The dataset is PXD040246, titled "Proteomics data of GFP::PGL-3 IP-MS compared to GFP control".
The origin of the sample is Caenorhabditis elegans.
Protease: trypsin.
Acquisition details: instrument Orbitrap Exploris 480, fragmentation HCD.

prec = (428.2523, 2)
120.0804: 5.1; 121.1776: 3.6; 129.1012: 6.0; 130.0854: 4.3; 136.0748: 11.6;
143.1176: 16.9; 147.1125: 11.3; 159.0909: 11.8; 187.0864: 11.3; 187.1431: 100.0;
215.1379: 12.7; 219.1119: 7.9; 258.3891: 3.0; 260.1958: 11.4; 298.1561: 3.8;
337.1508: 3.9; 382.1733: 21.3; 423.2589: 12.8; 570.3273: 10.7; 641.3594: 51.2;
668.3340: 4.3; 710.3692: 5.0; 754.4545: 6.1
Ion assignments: 120.08 -> F immonium, 129.10 -> y1-H2O, 130.09 -> y1-NH3, 136.07 -> Y immonium, 147.11 -> y1, 187.14 -> a2, 215.14 -> b2, 219.11 -> int. AF, 260.20 -> y2, 382.17 -> int. AFY, 423.26 -> y3, 570.33 -> y4, 641.36 -> y5, 754.45 -> y6
First choice: TLAFYLK
Est. probability: 0.99
PTMs: none
Calculated mass: 854.4902 Da
Precursor error: -0.2 ppm
Bond coverage: 6 of 6
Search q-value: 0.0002
Source protein: AT-rich interactive domain-containing protein arid-1 (arid-1, A0A0K3AXH1)
Residues: 1080-1086
Observed mass: 854.490 Da